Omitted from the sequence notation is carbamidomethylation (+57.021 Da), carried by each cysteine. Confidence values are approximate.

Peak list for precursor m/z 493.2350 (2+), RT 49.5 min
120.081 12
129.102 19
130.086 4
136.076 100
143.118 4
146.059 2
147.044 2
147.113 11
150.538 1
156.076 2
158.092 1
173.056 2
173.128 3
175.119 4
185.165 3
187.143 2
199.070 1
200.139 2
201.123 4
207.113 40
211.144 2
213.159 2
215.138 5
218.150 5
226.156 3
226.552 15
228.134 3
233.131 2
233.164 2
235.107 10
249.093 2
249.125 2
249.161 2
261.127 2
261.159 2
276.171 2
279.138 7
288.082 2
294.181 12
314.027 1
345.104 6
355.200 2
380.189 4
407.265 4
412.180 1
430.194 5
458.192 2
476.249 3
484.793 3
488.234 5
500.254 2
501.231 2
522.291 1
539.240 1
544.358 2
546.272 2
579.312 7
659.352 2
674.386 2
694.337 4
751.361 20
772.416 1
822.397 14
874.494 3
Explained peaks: y1 (147.113); y2 (294.181); y3 (407.265); y4 (522.291); y5 (579.312); y6 (694.337); y7 (751.361); y8 (822.397); b2 (235.107); y1-H2O (129.102); y1-NH3 (130.086); y2-H2O (276.171); a2 (207.113); int. GN[+0.9840] (173.056); int. IF-CO (233.164); int. IF (261.159); int. N[+0.9840]GD (288.082); int. GN[+0.9840]GD (345.104); imm. F (120.081); imm. Y (136.076)
Putative IDs:
* YAGN[+0.9840]GDIFK (prob. 99%)
Backbone bonds with an ion: 8 of 8
From protein: Fructose-1,6-bisphosphate aldolase, class II (fba, A0ABX5QPG2)
Residues: 55-63
Neutral mass: 984.455 Da
Residues the ladder does not order: none

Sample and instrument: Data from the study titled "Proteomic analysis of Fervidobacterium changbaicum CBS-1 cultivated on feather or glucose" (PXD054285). The sample was sourced from Fervidobacterium changbaicum. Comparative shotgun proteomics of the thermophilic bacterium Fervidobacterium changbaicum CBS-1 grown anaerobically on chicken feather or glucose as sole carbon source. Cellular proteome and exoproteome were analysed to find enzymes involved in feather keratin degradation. The peptides come from proteins digested with trypsin. Spectrometer: Orbitrap Exploris 480.